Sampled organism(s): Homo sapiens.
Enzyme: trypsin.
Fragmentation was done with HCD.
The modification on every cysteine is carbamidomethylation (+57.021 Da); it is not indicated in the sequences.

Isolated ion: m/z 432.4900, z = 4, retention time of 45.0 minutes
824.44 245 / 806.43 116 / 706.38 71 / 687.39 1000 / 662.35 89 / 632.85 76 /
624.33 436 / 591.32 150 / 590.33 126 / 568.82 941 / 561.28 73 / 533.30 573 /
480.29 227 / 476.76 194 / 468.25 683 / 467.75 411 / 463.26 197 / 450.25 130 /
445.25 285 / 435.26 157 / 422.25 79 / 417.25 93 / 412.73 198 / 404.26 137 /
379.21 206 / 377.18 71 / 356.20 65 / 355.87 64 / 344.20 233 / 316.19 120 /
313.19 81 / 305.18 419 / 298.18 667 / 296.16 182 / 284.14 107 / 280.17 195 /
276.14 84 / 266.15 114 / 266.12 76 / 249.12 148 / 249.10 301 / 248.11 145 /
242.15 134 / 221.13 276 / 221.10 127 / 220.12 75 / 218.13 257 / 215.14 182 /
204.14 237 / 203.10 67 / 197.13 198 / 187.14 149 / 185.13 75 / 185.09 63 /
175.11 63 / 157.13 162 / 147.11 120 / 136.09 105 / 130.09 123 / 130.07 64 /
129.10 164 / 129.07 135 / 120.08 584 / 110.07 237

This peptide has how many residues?
A total of 15 residues.

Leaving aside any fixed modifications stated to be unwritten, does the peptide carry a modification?
None to report.

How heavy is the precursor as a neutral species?
With 1.00728 as the proton mass, (m/z − 1.00728) × 4 = 1725.931 Da.

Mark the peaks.
110.07 imm(H)
120.08 imm(F)
129.10 y1-H2O
130.09 y1-NH3
147.11 y1
157.13 internal-AL-CO
175.11 internal-TT-CO
185.09 internal-TT-H2O
185.13 internal-AL
187.14 a2
197.13 b2-H2O
203.10 internal-TT
204.14 y2
215.14 b2
221.13 internal-TF-CO
242.15 internal-LQ
249.12 internal-TF
266.12 internal-QH
276.14 internal-FQ
284.14 internal-PW
298.18 b3-H2O
305.18 y3
313.19 internal-QAL
316.19 b3
344.20 y6++
355.87 y9+++
356.20 y9+++ 13C
377.18 internal-TFQ
379.21 internal-LQH
404.26 y4
412.73 y7++
435.26 a4
445.25 b4-H2O
450.25 internal-ALQH
463.26 b4
467.75 y8-H2O++
468.25 y8-NH3++
476.76 y8++
533.30 y9++
568.82 y10++
590.33 y5
591.32 b5
624.33 y11-NH3++
632.85 y11++
662.35 b6
687.39 y6
706.38 y12++
806.43 y7-H2O
824.44 y7

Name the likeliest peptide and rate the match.
LTTFQALQHPWVTGK
Confidence in the match: confident

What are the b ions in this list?
b2, b3, b4, b5 and b6.

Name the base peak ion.
m/z: 687.39 | Ion: y6 | Description: the last 6 residues (PWVTGK), charge 1+

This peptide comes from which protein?
Calcium/calmodulin-dependent protein kinase type IV (CAMK4, Q16566), residues 289 to 303.